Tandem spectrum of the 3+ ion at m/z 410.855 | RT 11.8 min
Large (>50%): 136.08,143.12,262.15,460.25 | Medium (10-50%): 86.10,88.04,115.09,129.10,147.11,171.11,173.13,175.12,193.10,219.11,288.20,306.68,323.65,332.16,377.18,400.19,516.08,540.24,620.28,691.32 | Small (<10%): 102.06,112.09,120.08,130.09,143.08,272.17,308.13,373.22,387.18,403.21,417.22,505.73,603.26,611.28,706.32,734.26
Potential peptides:
#1 GYRQDAYDSR | very high
Mods: none; Elemental formula: C51H75N17O19; Matched intensity: 45%; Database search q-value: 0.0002; Measured neutral mass: 1229.543 Da; Residues whose order the peaks leave open: G1-Y2, R3-D5
Annotation:
imm. D	88.04
imm. R-NH3	112.09
imm. Y	136.08
y1+	175.12
a2+	193.10
y2+	262.15
y3+	377.18
internal-RQD	400.19
y8++	505.73
y4+	540.24
y5+	611.28
b5+	620.28
b6+	691.32

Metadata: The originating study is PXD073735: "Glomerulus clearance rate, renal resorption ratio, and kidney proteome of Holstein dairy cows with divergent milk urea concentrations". The sample comes from Bos taurus. Kidney cortex and medulla powder was lysed, separated by SDS-PAGE, and each lane cut into 10 slices for in-gel trypsin digestion. Peptides were run on EASY-nLC 1200 C18 nanoLC with a Q Exactive HF Orbitrap; slice data merged per animal. Digestion of the proteins employed trypsin. Spectrometer: Q Exactive HF.